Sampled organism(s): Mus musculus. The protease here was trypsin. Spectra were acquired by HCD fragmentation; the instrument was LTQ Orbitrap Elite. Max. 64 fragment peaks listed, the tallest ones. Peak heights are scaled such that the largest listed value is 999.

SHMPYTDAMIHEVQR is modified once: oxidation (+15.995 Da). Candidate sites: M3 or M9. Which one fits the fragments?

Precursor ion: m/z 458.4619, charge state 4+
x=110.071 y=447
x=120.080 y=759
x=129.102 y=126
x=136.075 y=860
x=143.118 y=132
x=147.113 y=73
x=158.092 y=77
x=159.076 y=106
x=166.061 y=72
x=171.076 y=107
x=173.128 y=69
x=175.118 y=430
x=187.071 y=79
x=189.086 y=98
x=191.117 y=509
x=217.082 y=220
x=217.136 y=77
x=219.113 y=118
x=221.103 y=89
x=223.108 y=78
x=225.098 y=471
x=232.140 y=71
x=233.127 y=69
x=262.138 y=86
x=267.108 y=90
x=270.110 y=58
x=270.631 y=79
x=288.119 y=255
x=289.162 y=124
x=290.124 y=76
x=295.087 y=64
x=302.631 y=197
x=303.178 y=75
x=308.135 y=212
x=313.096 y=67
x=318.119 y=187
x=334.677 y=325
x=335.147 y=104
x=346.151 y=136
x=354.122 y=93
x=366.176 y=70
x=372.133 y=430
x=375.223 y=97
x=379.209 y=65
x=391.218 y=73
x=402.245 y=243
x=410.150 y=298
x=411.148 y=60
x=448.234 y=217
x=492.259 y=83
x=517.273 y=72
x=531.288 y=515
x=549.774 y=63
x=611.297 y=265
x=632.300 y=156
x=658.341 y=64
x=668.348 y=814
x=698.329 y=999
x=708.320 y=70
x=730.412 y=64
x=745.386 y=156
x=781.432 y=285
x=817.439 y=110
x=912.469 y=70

M3 fits b3 at 372.133, y8++ at 492.259 and y7 at 912.469; the alternative, M9, fails to. M3 is the modified position, so the peptide reads SHM(ox)PYTDAMIHEVQR.

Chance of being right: 0.99
Peak assignments:
110.071 immonium H
136.075 immonium Y
158.092 y1-NH3
159.076 int DA-CO
175.118 y1
187.071 int DA
189.086 int TD-CO
217.082 int TD
225.098 b2
267.108 int HE
270.110 int TDA-H2O
288.119 int TDA
303.178 y2
308.135 b3-CH4SO
334.677 y5++
354.122 b3-H2O
366.176 int HEV
372.133 b3
391.218 y6++
402.245 y3
492.259 y8++
531.288 y4
549.774 y9++
668.348 y5
781.432 y6
912.469 y7